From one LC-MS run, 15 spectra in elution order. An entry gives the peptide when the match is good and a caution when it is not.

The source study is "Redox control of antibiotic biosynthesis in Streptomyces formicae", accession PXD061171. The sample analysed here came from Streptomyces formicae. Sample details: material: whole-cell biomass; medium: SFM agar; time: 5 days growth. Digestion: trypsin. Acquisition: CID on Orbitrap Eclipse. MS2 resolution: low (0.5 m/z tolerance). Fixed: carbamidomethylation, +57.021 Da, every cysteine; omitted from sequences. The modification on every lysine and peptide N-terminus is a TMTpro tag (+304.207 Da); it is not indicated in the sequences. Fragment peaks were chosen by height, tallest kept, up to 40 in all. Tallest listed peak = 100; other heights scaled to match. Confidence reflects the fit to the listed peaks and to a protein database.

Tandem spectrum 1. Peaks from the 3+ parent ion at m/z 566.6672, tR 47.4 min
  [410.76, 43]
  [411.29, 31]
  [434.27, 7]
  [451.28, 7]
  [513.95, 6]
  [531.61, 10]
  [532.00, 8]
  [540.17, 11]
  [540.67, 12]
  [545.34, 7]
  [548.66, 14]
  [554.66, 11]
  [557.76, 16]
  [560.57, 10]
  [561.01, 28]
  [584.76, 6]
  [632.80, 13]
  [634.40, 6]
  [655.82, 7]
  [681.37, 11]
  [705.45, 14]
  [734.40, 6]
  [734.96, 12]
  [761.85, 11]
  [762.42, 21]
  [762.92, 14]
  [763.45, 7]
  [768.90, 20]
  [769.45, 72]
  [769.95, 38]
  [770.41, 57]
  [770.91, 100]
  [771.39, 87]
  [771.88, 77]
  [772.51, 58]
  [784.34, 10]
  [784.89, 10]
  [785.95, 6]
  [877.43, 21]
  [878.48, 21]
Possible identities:
1) ESLAGDKVNR picked at isotope +1, 80%
2) something unlisted, 20%
Matched peaks: y4++ 410.76, y9++ 632.80, b1 434.27, b3 634.40, b4 705.45, b5 762.42, b6 877.43, b9++ 761.85, precursor-H2O+++ 560.57

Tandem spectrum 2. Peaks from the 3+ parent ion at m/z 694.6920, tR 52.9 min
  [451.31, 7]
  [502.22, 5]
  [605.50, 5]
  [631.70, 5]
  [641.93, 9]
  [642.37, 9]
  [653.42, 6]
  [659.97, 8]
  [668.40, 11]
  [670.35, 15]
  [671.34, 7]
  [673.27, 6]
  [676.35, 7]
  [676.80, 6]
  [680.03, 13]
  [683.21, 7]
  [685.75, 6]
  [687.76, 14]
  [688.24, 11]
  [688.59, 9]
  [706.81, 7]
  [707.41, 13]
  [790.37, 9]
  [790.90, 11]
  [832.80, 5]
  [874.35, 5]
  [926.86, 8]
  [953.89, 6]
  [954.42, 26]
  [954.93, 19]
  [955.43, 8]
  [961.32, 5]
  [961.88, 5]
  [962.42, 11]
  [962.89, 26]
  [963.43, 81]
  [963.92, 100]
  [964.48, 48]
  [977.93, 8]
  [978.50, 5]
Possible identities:
1) LSSDRESQGFPAPTER picked at isotope +1, 70%
2) something unlisted, 30%
Matched peaks: y4 502.22, y6 670.35, y8 874.35, y12++ 687.76, b4 707.41, b12++ 790.90, b15++ 954.42, y6-NH3 653.42, y6 iso1 671.34

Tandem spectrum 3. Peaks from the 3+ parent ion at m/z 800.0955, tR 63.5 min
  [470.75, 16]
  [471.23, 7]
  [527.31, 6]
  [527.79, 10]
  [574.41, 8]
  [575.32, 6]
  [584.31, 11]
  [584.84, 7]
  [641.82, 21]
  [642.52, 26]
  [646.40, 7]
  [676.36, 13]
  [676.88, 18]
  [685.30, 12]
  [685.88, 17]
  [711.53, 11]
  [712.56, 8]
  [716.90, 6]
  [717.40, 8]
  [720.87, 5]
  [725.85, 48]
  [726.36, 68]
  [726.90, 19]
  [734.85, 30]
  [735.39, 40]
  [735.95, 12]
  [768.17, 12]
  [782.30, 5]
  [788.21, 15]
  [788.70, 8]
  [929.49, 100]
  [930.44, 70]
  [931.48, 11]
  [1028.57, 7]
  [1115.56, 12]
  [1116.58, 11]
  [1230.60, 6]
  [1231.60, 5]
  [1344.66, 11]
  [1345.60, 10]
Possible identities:
1) AVVHTAGLNDSVPADATDLAR picked at isotope +1, 99%
Elemental formula: C96[13C]7H170N28[15N]2O35 | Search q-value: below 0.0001 | Order taken from the database: A1-V3, T5-G7, P13-D15, A16-R21
Matched peaks: y6 646.40, y9 929.49, y10 1028.57, y11 1115.56, y12 1230.60, y13 1344.66, b3 574.41, b4 711.53, b7++ 470.75, b8++ 527.79, b9++ 584.31, b11++ 685.30, b12++ 735.39, b11-H2O++ 676.36, b12-H2O++ 725.85, b10++ or y19+++ 641.82, y9 iso1 930.44, y11 iso1 1116.58, y12 iso1 1231.60, y13 iso1 1345.60

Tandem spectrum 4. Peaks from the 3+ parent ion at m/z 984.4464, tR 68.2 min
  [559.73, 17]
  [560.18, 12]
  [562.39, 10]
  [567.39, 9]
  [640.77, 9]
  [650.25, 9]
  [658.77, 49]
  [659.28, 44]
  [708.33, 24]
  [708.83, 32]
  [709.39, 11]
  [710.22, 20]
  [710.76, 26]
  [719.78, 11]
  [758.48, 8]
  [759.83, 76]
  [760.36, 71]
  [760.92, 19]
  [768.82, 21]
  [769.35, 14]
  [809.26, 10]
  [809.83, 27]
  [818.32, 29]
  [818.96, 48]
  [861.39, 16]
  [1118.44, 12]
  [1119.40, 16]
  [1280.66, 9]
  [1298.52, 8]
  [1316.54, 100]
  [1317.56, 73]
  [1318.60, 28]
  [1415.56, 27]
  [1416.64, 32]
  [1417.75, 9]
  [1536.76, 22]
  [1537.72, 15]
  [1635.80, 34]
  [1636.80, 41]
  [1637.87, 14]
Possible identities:
1) PCPQCQGFGTVVPTPCPECAGDGR, 90%
Elemental formula: C116[13C]7H192N34[15N]2O40S4 | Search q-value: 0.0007 | Order taken from the database: P1-C2, P3-V11, P13-T14, P15-C16, P17-R24
Matched peaks: y8 861.39, y10 1118.44, y10++ 559.73, y12 1316.54, y12++ 658.77, y13 1415.56, y13++ 708.33, b2 562.39, b11 1536.76, b12 1635.80, b12++ 818.32, y12-H2O 1298.52, y12-NH3++ or y12-H2O++ 650.25, b4-H2O or b11++ 769.35, y12 iso1 1317.56, b11 iso1 1537.72, b12 iso1 1636.80

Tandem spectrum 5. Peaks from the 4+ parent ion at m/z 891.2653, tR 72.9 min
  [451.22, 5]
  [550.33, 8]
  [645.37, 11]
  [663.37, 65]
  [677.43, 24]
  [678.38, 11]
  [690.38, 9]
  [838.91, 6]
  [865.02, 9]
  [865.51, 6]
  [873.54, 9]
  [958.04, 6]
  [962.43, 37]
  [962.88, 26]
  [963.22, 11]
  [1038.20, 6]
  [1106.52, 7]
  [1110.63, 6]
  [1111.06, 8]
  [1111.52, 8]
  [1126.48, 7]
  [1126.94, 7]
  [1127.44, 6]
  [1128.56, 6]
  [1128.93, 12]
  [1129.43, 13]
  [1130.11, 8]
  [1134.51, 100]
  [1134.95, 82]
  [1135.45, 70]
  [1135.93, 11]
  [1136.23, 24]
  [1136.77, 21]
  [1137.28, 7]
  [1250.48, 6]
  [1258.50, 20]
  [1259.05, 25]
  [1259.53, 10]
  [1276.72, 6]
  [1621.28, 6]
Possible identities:
1) NTAVHALNEAVGFRPETVIQKPEK picked at isotope +1, 75%
2) something unlisted, 25%
Matched peaks: y1 451.22, y3 677.43, b4 690.38, b10++ 663.37, b18++ 1106.52, b21+++ 962.43, y3 iso1 678.38

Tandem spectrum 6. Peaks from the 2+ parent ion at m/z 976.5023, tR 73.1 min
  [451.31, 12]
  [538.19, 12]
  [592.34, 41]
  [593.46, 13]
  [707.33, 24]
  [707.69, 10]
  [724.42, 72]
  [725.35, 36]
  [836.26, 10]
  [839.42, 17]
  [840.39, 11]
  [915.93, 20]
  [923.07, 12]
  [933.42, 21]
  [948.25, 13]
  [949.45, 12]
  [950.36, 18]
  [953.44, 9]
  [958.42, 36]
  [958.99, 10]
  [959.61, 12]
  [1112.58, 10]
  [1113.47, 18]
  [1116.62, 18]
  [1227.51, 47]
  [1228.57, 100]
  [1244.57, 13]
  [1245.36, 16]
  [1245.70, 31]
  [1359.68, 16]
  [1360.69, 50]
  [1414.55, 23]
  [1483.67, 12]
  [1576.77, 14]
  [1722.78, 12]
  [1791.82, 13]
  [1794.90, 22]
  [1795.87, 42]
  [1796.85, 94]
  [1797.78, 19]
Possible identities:
1) ATDDELYDWSK picked at isotope +1, 99%
Elemental formula: C75[13C]14H133N15[15N]4O29 | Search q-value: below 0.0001 | Order taken from the database: A1-D3, L6-Y7
Matched peaks: y1 451.31, y2 538.19, y3 724.42, y4 839.42, y7 1244.57, y8 1359.68, b3 592.34, b4 707.33, b5 836.26, b7 1112.58, b8 1227.51, b3 iso1 593.46, y3 iso1 725.35, y4 iso1 840.39

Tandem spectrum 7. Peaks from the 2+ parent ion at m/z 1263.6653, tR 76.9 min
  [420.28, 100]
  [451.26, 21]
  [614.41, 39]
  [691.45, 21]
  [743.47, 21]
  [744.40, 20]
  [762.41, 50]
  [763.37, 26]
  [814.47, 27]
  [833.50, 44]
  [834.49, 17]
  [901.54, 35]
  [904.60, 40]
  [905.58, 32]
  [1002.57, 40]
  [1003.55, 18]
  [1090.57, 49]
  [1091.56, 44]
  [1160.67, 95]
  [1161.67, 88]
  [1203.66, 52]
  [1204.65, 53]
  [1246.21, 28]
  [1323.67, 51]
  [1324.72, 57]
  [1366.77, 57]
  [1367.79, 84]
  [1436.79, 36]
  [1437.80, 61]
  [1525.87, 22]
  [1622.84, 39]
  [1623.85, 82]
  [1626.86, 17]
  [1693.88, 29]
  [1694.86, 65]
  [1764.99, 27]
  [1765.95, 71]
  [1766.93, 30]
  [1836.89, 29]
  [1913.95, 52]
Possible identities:
1) N[Deamidated]GTLAAAGELYGTTSAEYK, 98%
Elemental formula: C99[13C]14H178N22[15N]4O38 | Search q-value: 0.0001 | Order taken from the database: G2-L4, G8-E9, G12-T13
Matched peaks: y1 451.26, y2 614.41, y3 743.47, y4 814.47, y5 901.54, y6 1002.57, y8 1160.67, y9 1323.67, y10 1436.79, y12 1622.84, y13 1693.88, y14 1764.99, b1 420.28, b4 691.45, b5 762.41, b6 833.50, b7 904.60, b9 1090.57, b10 1203.66, b11 1366.77, b15-H2O 1694.86, b16-H2O 1765.95, b5 iso1 763.37, b6 iso1 834.49, y6 iso1 1003.55, y8 iso1 1161.67

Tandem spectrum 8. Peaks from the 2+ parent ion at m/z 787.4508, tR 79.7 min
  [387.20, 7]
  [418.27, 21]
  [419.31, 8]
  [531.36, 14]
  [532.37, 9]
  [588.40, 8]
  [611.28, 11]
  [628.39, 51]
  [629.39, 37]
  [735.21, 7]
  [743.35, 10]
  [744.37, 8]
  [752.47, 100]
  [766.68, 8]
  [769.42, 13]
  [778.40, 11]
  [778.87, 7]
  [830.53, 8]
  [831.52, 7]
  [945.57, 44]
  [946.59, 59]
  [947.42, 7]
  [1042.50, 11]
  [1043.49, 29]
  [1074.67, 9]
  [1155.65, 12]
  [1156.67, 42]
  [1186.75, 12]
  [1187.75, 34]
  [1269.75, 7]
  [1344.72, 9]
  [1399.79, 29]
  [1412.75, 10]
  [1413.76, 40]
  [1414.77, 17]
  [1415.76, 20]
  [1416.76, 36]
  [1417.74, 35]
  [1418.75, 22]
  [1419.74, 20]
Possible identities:
1) LLGIEDQIPDR picked at isotope +1, 85%
2) LLGIEDQ[Deamidated]IPDR, 10%
Either deamidation, or the instrument picked a heavier isotope.
Elemental formula: C63[13C]7H118N16[15N]2O22 | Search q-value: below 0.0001 | Order taken from the database: I4-E5, Q7-I8, P9-R11
Matched peaks, taking the likeliest candidate: y3 387.20, y5 628.39, y6 743.35, y9 1042.50, y10 1155.65, b1 418.27, b2 531.36, b3 588.40, b5 830.53, b6 945.57, b8 1186.75, y5-NH3 611.28, b1 iso1 419.31

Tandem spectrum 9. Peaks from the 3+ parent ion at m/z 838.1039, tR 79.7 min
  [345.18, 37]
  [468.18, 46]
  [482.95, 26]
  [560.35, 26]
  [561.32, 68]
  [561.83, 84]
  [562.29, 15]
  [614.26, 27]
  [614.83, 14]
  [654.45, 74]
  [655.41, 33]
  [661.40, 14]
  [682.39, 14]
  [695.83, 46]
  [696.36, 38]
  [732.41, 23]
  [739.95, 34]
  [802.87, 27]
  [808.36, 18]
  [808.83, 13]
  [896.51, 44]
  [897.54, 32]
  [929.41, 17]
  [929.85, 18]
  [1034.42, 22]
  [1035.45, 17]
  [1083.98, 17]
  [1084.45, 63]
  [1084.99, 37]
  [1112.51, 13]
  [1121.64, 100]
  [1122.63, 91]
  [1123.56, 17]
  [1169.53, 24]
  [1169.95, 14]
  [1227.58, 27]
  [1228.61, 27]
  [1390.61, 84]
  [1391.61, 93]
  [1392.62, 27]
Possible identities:
1) AALTACYGDYPGAGGQPLVGLR picked at isotope +1, 90%
Elemental formula: C105[13C]7H176N28[15N]2O33S | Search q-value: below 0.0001 | Order taken from the database: A1-L3, C6-G8, P11-A13, G14-Q16, P17-L18, G20-L21
Matched peaks: y3 345.18, y6 654.45, y9 896.51, y12 1121.64, y12++ 561.32, b3 560.35, b4 661.40, b5 732.41, b8 1112.51, b9 1227.58, b9++ 614.26, b10 1390.61, b10++ 695.83, b13++ 808.36, b16++ 929.85, b18++ 1034.42, b19++ 1084.45, b21++ 1169.53, y6 iso1 655.41, y9 iso1 897.54

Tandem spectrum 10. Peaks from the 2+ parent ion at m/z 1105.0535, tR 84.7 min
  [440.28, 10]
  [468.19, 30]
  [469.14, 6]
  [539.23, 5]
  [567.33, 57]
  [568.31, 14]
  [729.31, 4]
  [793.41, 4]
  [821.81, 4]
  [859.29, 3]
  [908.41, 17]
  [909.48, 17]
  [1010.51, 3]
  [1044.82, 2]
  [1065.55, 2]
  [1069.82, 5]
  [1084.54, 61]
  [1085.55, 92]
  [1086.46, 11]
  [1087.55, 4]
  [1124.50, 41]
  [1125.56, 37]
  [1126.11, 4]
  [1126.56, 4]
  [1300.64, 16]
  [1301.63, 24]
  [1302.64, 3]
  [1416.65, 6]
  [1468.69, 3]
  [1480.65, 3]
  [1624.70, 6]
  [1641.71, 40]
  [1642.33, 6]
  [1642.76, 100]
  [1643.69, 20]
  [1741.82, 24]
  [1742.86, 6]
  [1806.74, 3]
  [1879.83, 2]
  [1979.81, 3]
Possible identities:
1) YVPEDTDPEELAAALDR picked at isotope +1, 85%
2) something unlisted, 15%
Elemental formula: C90[13C]7H151N21[15N]2O35 | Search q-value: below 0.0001 | Order taken from the database: P3-E4, T6-D7, P8-E10, L11-R17
Matched peaks: y7 729.31, y10 1084.54, y12 1300.64, y15 1641.71, y15++ 821.81, b1 468.19, b2 567.33, b4 793.41, b5 908.41, b7 1124.50, y15-NH3 1624.70, a1 440.28, a2 539.23, b1 iso1 469.14, b2 iso1 568.31, b7 iso1 1125.56

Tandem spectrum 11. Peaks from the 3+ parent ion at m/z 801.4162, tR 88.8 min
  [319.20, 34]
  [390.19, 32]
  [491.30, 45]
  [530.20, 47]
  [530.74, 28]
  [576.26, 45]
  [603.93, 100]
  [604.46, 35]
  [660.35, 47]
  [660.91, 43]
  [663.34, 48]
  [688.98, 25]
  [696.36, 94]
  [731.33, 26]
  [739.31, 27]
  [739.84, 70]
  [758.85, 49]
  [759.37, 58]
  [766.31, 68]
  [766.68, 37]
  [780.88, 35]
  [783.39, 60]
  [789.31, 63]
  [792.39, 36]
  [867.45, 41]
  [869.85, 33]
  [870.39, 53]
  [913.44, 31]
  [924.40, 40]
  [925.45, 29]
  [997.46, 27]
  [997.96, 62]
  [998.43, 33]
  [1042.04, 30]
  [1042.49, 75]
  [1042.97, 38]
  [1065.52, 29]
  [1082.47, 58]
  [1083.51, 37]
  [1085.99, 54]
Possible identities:
1) SVPEGVEGFLGTGGFSSVASGR picked at isotope +1, 90%
Elemental formula: C99[13C]7H166N26[15N]2O35 | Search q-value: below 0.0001 | Order taken from the database: S1-V2, P3-G8, F9-L10, G14-F15, S17-V18, G21-R22
Matched peaks: y3 319.20, y4 390.19, y6 576.26, y7 663.34, y9 867.45, y10 924.40, y12 1082.47, b2 491.30, b8++ 530.74, b11++ 688.98, b12++ 739.84, b15++ 870.39, b16++ 913.44, b19++ 1042.49, b20++ 1085.99, y12-NH3 1065.52, b18-H2O++ 997.46, y10 iso1 925.45, y12 iso1 1083.51

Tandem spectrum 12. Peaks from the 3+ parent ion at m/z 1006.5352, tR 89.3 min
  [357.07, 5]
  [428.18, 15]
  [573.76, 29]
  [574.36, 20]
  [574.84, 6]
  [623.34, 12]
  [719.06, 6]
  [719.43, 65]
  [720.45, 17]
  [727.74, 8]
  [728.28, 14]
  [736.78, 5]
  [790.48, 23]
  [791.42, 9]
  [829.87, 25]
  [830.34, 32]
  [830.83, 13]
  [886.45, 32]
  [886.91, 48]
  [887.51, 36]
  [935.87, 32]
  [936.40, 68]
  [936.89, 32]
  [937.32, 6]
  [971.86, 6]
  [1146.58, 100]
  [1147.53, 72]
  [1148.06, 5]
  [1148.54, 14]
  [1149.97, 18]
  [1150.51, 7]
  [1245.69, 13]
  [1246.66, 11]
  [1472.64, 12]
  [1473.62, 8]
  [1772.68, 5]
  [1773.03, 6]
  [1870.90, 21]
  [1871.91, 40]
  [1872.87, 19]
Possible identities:
1) EGINYAQQTYWIVPCVAPGNK picked at isotope +1, 85%
2) something unlisted, 15%
Elemental formula: C125[13C]14H212N30[15N]4O38S | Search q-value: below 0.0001 | Order taken from the database: E1-N4, Y5-Y10, P14-V16, P18-K21
Matched peaks: y4 719.43, y5 790.48, y8 1146.58, y8++ 573.76, y9 1245.69, y9++ 623.34, y17++ 1150.51, b10 1472.64, b10++ 736.78, b11++ 830.34, b12++ 886.91, b13 1870.90, b13++ 936.40, b10-H2O++ 727.74, y4 iso1 720.45, y5 iso1 791.42, y8 iso1 1147.53, y9 iso1 1246.66, b10 iso1 1473.62

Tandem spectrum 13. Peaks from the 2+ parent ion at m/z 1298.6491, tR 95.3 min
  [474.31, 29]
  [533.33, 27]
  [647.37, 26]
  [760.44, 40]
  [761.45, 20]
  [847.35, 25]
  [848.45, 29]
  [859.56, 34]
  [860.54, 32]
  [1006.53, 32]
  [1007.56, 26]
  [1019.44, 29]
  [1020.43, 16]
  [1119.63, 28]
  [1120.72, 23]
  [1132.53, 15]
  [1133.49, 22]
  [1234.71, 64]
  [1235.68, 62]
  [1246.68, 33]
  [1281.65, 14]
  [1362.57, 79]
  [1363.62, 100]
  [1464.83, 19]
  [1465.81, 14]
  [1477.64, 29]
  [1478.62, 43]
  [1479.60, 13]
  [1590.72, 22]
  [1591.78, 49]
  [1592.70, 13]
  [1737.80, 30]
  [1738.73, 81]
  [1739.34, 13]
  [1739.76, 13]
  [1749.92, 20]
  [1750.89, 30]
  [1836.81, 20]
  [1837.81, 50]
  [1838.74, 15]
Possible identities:
1) IN[Deamidated]NIVFLDTELGDEEDVAER, 85%
2) INN[Deamidated]IVFLDTELGDEEDVAER, 10%
Too few site-determining ions to place the modification firmly.
Elemental formula: C106[13C]7H179N25[15N]2O42 | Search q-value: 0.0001 | Order taken from the database: I1-N2, T9-E10, G12-D13, E14-D16, V17-R20
Matched peaks, taking the likeliest candidate: y4 474.31, y7 847.35, y9 1019.44, y10 1132.53, y12 1362.57, y13 1477.64, y14 1590.72, y15 1737.80, y16 1836.81, b2 533.33, b3 647.37, b4 760.44, b5 859.56, b6 1006.53, b7 1119.63, b8 1234.71, b10 1464.83, b13 1749.92, b4 iso1 761.45, b6 iso1 1007.56, y9 iso1 1020.43, b7 iso1 1120.72, b8 iso1 1235.68, b10 iso1 1465.81

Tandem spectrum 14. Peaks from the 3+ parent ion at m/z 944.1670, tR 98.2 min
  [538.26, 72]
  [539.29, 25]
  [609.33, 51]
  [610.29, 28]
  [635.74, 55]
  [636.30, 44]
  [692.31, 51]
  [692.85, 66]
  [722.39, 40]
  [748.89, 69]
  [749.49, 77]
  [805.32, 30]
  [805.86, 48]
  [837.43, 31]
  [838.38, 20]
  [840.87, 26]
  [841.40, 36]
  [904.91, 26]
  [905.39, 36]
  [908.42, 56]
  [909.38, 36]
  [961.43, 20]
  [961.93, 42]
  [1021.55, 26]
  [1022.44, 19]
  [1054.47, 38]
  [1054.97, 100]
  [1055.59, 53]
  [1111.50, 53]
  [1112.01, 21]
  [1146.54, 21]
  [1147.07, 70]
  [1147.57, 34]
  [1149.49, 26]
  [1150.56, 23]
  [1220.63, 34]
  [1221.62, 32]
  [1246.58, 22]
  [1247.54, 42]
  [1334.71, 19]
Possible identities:
1) HGDDQANLDLLLAQLADIAPEHR picked at isotope +1, 95%
Elemental formula: C116[13C]7H198N34[15N]2O40 | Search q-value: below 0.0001 | Order taken from the database: H1-D9, P20-R23
Matched peaks: y4 538.26, y5 609.33, y6 722.39, y7 837.43, y8 908.42, y9 1021.55, y10 1149.49, y11 1220.63, b9++ 635.74, b10++ 692.31, b11++ 748.89, b12++ 805.86, b13++ 841.40, b14++ 905.39, b15++ 961.93, b17++ 1054.97, b18++ 1111.50, b19++ 1147.07, y4 iso1 539.29, y7 iso1 838.38, y8 iso1 909.38, y9 iso1 1022.44, y10 iso1 1150.56, y11 iso1 1221.62

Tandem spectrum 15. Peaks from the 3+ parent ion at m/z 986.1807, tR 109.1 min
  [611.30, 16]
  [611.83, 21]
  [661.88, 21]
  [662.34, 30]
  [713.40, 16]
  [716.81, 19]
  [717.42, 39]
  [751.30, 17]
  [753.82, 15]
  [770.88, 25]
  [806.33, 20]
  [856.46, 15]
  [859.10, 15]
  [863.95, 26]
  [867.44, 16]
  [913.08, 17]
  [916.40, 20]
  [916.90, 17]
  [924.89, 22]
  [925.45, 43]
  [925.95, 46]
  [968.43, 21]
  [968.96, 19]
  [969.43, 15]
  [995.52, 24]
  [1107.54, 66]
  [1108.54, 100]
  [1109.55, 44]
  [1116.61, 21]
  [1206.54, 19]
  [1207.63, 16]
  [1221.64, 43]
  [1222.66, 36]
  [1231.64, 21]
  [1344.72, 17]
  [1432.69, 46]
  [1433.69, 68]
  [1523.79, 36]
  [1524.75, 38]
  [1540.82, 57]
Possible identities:
1) LYEDLGLLTSNPEVGADLSDLFNR picked at isotope +1, 80%
2) LYEDLGLLTSN[Deamidated]PEVGADLSDLFNR, 10%
Either deamidation, or the instrument picked a heavier isotope.
Matched peaks, taking the likeliest candidate: y6 751.30, y10 1107.54, y11 1206.54, y13 1432.69, y13++ 716.81, b6 995.52, b7 1108.54, b8 1221.64, b9++ 661.88, b11 1523.79, b14++ 925.45, y16-H2O++ 859.10, b7 iso1 1109.55, y11 iso1 1207.63, b8 iso1 1222.66, b11 iso1 1524.75